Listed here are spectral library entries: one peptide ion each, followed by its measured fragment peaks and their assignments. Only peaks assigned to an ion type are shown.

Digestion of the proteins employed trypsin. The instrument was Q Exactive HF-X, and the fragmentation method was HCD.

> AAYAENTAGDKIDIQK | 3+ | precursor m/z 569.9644
115.088,0.338 <a2>
129.104,0.477 <y1-H2O>
130.088,0.095 <y1-NH3>
136.078,1.000 <immonium Y>
143.083,0.207 <b2>
147.115,0.233 <y1>
201.090,0.055 <internal AE>
207.116,0.274 <internal AY-CO>
235.111,0.155 <internal AY>
257.164,0.042 <y2-H2O>
258.147,0.061 <y2-NH3>
275.175,0.056 <y2>
306.150,0.093 <b3>
388.260,0.083 <y3>
503.291,0.063 <y4>
522.607,0.044 <y14 3+>
544.809,0.054 <y10 2+>
601.830,0.131 <y11 2+>
657.348,0.111 <y12-H2O 2+>
666.352,0.256 <y12 2+>
692.866,0.041 <y13-H2O 2+>
701.871,0.428 <y13 2+>
744.472,0.042 <y6>
774.898,0.047 <y14-NH3 2+>
783.403,0.183 <y14 2+>
916.523,0.124 <y8>
987.560,0.095 <y9>
1202.655,0.041 <y11>
Probability correct: 99%

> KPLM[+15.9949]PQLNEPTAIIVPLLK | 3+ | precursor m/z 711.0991
101.073,0.866 <immonium Q>
129.104,0.382 <y1-H2O>
130.088,0.135 <y1-NH3>
147.115,0.344 <y1>
252.137,0.170 <internal PTA-H2O>
260.200,0.148 <y2>
270.149,0.153 <internal PTA>
383.235,0.124 <internal PTAI>
470.339,1.000 <y4>
486.281,0.238 <b4>
532.865,0.384 <y10 2+>
534.287,0.171 <b9 2+>
569.409,0.335 <y5>
582.293,0.123 <internal PQLNE>
682.493,0.542 <y6>
795.579,0.349 <y7>
824.485,0.176 <b7>
866.617,0.332 <y8>
927.537,0.119 <b17-H2O 2+>
938.523,0.162 <b8>
967.667,0.192 <y9>
1003.568,0.181 <b9-CH4SO>
1064.730,0.326 <y10>
1067.565,0.410 <b9>
Probability correct: 99%

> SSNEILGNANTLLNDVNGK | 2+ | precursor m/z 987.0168
129.104,0.117 <y1-H2O>
147.115,0.108 <y1>
199.183,0.438 <internal IL-CO>
202.085,0.100 <internal SN>
204.137,0.245 <y2>
216.099,0.113 <internal NT>
227.178,0.161 <internal IL>
243.136,0.101 <internal EI>
244.095,0.310 <internal NE>
289.118,0.097 <b3>
318.181,0.361 <y3>
331.129,0.153 <internal SNE>
357.181,0.259 <internal NEI>
390.167,0.122 <a4>
401.131,0.165 <b4-NH3>
417.251,0.169 <y4>
418.162,1.000 <b4>
444.216,0.110 <internal SNEI>
503.252,0.212 <a5>
513.231,0.170 <b5-H2O>
531.245,0.449 <b5>
532.280,0.213 <y5>
644.334,0.154 <b6>
646.324,0.488 <y6>
759.408,0.398 <y7>
872.495,0.200 <y8>
886.440,0.102 <b9>
973.543,0.169 <y9>
1087.587,0.320 <y10>
1158.627,0.244 <y11>
1272.672,0.189 <y12>
1312.672,0.161 <y13-NH3>
1329.692,0.942 <y13>
1425.759,0.113 <y14-NH3>
1442.778,0.566 <y14>
Probability correct: 99%

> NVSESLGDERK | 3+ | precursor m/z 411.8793
102.056,0.064 <immonium E>
129.104,0.202 <y1-H2O>
130.088,0.121 <y1-NH3>
147.115,0.214 <y1>
173.131,0.126 <internal SL-CO>
186.126,1.000 <a2>
189.089,0.301 <internal SE-CO>
199.074,0.068 <internal SE-H2O>
201.125,0.067 <internal SL>
207.629,0.084 <y3-H2O 2+>
214.121,0.143 <b2>
216.634,0.055 <y3 2+>
217.085,0.335 <internal SE>
286.108,0.124 <internal SES-H2O>
302.660,0.140 <y5 2+>
303.220,0.066 <y2>
304.117,0.145 <internal SES>
359.202,0.099 <y6 2+>
402.719,0.352 <y7 2+>
432.260,0.257 <y3>
467.242,0.116 <y8 2+>
501.752,0.065 <y9-H2O 2+>
510.758,0.547 <y9 2+>
547.289,0.088 <y4>
604.312,0.549 <y5>
717.399,0.132 <y6>
804.431,0.363 <y7>
Probability correct: 99%

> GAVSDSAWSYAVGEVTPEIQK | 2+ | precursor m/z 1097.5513
129.104,0.145 <y1-H2O>
147.115,0.080 <y1>
159.093,0.056 <immonium W>
227.106,0.046 <internal PE>
228.137,0.086 <b3>
257.164,0.068 <y2-H2O>
258.148,0.105 <y2-NH3>
275.175,0.147 <y2>
315.172,0.064 <b4>
340.192,0.051 <internal PEI>
388.261,0.130 <y3>
430.198,0.053 <b5>
468.254,0.074 <internal PEIQ>
499.295,0.196 <y4-H2O>
517.227,0.064 <b6>
560.275,0.050 <a7>
570.257,0.103 <b7-H2O>
588.268,0.189 <b7>
614.358,1.000 <y5>
715.409,0.409 <y6>
756.334,0.060 <b8-H2O>
774.350,0.120 <b8>
814.479,0.151 <y7>
843.367,0.054 <b9-H2O>
861.384,0.078 <b9>
943.522,0.087 <y8>
1000.544,0.706 <y9>
1006.441,0.044 <b10-H2O>
1095.491,0.061 <b11>
1099.609,0.268 <y10>
1170.650,0.302 <y11>
1333.716,0.193 <y12>
1420.749,0.356 <y13>
1606.831,0.163 <y14>
Probability correct: 99%